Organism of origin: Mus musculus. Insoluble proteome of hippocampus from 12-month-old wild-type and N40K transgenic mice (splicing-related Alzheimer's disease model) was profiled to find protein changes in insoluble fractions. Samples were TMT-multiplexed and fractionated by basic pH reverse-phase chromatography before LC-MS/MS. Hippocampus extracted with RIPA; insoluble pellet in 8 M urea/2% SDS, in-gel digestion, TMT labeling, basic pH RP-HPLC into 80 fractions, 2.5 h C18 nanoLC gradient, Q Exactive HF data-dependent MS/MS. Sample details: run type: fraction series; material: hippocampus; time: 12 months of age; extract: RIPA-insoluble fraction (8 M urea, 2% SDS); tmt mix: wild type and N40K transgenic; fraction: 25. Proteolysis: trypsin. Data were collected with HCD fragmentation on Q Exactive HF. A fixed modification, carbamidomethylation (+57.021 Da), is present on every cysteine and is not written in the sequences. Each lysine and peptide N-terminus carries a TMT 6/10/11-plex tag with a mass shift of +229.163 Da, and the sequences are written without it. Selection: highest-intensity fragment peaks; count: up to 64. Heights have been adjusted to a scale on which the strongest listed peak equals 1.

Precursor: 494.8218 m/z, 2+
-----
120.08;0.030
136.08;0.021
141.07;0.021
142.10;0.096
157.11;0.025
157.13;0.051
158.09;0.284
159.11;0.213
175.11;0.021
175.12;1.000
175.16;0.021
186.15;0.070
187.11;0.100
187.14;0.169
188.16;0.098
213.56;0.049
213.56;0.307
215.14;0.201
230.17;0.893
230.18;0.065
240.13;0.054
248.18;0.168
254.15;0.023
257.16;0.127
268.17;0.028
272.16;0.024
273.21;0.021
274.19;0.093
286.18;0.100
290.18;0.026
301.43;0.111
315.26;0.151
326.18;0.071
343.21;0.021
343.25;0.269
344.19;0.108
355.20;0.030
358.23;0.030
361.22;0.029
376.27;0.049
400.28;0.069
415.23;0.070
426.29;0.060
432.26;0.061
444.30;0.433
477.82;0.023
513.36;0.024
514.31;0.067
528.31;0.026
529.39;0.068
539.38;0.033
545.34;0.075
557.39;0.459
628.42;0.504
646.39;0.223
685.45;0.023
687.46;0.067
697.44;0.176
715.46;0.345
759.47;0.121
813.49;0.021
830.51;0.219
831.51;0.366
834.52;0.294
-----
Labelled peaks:
y1 +R 175.12
y2 +V 274.19
y3 +S 361.22
y4 +A 432.26
y5 +L 545.34
y6 +T 646.39
b1 +L 343.25
b2 +T 444.30
b3 +L 557.39
b4 +A 628.42
b5 +S 715.46
y1-H2O 157.11
y1-NH3 158.09
y2-NH3 257.16
y3-H2O 343.21
y3-NH3 344.19
y4-NH3 415.23
y5-NH3 528.31
b2-H2O 426.29
b3-H2O 539.38
b5-H2O 697.44
a1 315.26
a3 529.39
a5 687.46
SV-CO internal 159.11
SV internal 187.11
TL-CO internal 187.14
TL internal 215.14
LAS-H2O internal 254.15
TLA-H2O internal 268.17
LAS internal 272.16
TLA internal 286.18
tag ion 230.17
Sequence: LTLASVR, 0.99
Mods: only the fixed ones
Molecular formula: C41[13C]4H82N11[15N]O12
Calculated monoisotopic mass: 987.6280 Da
Precursor error: +1.1 ppm
Intensity explained: 71%
Bonds covered: 6 of 6
Protein: Neurexin-1 (Nrxn1, Q9CS84)
Protein positions: 169-175
Taxon: Mus musculus
Observed mass: 987.629 Da
Order not shown by the fragments: none